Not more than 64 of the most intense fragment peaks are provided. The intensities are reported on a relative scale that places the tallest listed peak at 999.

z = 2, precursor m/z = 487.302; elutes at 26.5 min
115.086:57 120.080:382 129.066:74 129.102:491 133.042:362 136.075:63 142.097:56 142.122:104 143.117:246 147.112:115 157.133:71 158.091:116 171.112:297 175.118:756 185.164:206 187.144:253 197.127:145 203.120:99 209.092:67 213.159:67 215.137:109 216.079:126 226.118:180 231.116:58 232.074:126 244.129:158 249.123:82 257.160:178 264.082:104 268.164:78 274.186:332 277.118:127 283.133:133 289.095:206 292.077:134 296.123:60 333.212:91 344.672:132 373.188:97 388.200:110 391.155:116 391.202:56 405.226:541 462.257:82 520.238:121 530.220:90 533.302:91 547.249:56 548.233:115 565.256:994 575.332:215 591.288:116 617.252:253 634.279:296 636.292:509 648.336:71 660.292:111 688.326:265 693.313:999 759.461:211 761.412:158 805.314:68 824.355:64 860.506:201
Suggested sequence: ITAIIESVK (prob. 90%)
Modifications: none | Elemental formula: C44H80N10O14 | Theoretical neutral mass: 972.5855 Da | Bonds covered: 6 of 8 | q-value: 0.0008 | Measured neutral mass: 972.589 Da | Residues the ladder does not order: A3-I4, S7-V8
Ion assignments:
- y1, 147.112
- y3, 333.212
- y4, 462.257
- y5, 575.332
- y7, 759.461
- y8, 860.506
- b2, 215.137
- y1-H2O, 129.102
- b2-H2O, 197.127
- b3-H2O, 268.164
- a2, 187.144
Further peaks fit a co-eluting peptide: DKFENMGAC[Carbamidomethyl]MVR [z=3] - y1 175.118, b2 244.129, y2 274.186, y3 405.226, b4 520.238, y4 565.256, b5 634.279, y5 636.292, y6 693.313, y7 824.355

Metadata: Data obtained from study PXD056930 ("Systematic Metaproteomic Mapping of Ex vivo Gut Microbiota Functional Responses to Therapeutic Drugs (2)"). Protease: trypsin. How were the spectra acquired? On Orbitrap Exploris 480, using HCD.